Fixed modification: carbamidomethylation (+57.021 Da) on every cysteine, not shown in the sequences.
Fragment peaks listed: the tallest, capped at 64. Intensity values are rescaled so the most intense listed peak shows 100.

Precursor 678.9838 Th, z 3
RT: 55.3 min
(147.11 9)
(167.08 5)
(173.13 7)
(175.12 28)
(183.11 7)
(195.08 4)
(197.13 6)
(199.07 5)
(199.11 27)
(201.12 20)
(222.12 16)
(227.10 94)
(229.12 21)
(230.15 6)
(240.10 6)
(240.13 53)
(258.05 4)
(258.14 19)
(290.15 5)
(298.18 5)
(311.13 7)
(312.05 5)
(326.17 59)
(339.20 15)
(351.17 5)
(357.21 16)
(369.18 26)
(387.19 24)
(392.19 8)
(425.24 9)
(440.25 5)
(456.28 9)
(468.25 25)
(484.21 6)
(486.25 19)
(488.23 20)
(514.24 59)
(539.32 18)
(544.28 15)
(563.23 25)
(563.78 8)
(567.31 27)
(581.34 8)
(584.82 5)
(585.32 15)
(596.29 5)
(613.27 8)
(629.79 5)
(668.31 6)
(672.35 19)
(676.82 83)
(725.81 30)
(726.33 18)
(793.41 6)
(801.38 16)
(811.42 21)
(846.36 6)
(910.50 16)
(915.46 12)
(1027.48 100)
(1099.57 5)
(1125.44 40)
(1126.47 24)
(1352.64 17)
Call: EKEVVPEVPEEQGS[+79.9663]KDR, probability 0.99
Molecular formula: C82H136N23O35P | Theoretical neutral mass: 2033.9307 Da | Precursor mass error: -0.5 ppm | Bonds covered: 8 of 16 | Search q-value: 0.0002 | Neutral mass: 2033.930 Da
What each peak is: 175.12 [y1], 290.15 [y2], 1125.44 [y9], 563.23 [y9 2+], 725.81 [y12 2+], 258.14 [b2], 387.19 [b3], 486.25 [b4], 585.32 [b5], 811.42 [b7], 910.50 [b8], 544.28 [y5-H3PO4], 801.38 [y7-H3PO4], 1027.48 [y9-H3PO4], 514.24 [y9-H3PO4 2+], 563.78 [y10-H3PO4 2+], 1352.64 [y12-H3PO4], 676.82 [y12-H3PO4 2+], 240.13 [b2-H2O], 369.18 [b3-H2O], 468.25 [b4-H2O], 567.31 [b5-H2O], 793.41 [b7-H2O], 230.15 [a2], 197.13 [internal VP], 199.11 [internal PE-CO], 201.12 [internal EV-CO], 227.10 [internal PE], 229.12 [internal EV], 326.17 [internal VPE], 339.20 [internal KEV-H2O], 357.21 [internal KEV], 425.24 [internal EVVP], 456.28 [internal KEVV]

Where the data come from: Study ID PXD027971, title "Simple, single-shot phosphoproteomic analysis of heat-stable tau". The study covers Macaca mulatta and Rattus norvegicus. The sample: material: dorsolateral prefrontal cortex; time: 7 years of age; age group: young; extract: heat-stable fraction, TiO2 phosphopeptide enrichment. The protease used was trypsin. Instrument: Q Exactive.